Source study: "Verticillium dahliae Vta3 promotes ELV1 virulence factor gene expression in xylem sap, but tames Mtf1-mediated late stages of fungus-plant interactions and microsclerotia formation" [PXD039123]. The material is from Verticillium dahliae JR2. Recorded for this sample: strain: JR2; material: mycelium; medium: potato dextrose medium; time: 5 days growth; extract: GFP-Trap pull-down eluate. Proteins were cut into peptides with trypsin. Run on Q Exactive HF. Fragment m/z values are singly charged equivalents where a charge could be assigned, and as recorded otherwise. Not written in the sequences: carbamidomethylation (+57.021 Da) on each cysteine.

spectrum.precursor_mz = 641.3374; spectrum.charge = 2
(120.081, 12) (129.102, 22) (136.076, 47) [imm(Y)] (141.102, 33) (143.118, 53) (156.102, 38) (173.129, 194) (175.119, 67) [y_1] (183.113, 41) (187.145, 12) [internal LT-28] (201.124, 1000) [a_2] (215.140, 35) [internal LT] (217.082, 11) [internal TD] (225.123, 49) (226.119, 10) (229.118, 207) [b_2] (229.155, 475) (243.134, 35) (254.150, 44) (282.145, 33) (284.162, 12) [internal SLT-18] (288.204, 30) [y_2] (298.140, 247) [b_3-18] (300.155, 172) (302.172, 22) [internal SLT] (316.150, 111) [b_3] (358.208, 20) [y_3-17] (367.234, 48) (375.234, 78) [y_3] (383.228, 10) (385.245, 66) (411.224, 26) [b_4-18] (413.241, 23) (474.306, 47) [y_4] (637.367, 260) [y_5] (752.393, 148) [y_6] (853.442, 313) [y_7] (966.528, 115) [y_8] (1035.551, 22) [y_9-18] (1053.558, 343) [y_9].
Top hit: DISLTDYVSLR
How sure: 99%
Chemical formula: C56H92N14O20
Calculated mass: 1280.6612 Da
Precursor error: -0.8 ppm
From protein: Small ribosomal subunit protein uS7 domain-containing protein (BJF96_g4086, A0A2J8ECA0)
Residues: 42-52
Organism: Verticillium dahliae
Residues whose order the peaks leave open: D1-I2